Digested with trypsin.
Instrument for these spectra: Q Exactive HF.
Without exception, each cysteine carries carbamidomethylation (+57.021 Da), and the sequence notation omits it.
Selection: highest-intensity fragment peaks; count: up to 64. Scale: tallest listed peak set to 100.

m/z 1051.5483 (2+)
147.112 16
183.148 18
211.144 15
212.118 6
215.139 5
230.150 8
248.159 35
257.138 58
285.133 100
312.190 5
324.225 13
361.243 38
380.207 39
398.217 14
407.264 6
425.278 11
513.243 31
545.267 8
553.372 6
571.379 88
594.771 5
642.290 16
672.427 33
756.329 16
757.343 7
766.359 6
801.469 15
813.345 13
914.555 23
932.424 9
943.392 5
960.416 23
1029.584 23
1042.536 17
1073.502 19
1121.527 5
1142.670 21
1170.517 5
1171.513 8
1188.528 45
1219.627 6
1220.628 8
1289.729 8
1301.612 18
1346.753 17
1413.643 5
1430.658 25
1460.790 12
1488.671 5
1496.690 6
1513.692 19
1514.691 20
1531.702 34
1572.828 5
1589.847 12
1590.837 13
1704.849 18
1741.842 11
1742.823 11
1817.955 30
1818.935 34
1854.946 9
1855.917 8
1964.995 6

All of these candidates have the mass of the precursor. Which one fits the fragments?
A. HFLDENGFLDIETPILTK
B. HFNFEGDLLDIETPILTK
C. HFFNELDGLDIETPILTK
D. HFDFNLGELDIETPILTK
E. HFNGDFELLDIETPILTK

HFLDENGFLDIETPILTK, listed as A. Matched b and y ions per candidate: 32 for A, 22 for B, 22 for C, 22 for D and 22 for E.

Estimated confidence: 99%
Fragment ions:
  285.133 b2
  571.379 y5
  257.138 a2
  1188.528 b10
  380.207 b3-H2O
  361.243 y3
  248.159 y2
  1531.702 b13
  672.427 y6
  513.243 b4
  1817.955 y16
  1430.658 b12
  960.416 b8
  914.555 y8
  1029.584 y9
  1142.670 y10
  1514.691 b13-NH3
  1073.502 b9
  1513.692 b13-H2O
  1301.612 b11
  1704.849 y15
  183.148 PI-CO internal
  1346.753 y12
  1042.536 prec-H2O^2
  756.329 b6
  147.112 y1
  642.290 b5
  211.144 PI internal
  801.469 y7
  398.217 b3
  813.345 b7
  324.225 PIL internal
  1590.837 y14 isotope
  1460.790 y13
  1589.847 y14
  1741.842 b15
  1854.946 b16
  932.424 a8
  230.150 y2-H2O
  1289.729 y11
  1171.513 b10-NH3
  757.343 b13-H2O^2
  766.359 b13^2
  553.372 y5-H2O
  1964.995 y17
  1572.828 y14-NH3
  215.139 LT internal
  312.190 TPI internal
  1170.517 b10-H2O
  1413.643 b12-NH3
  594.771 b10^2
  943.392 b8-NH3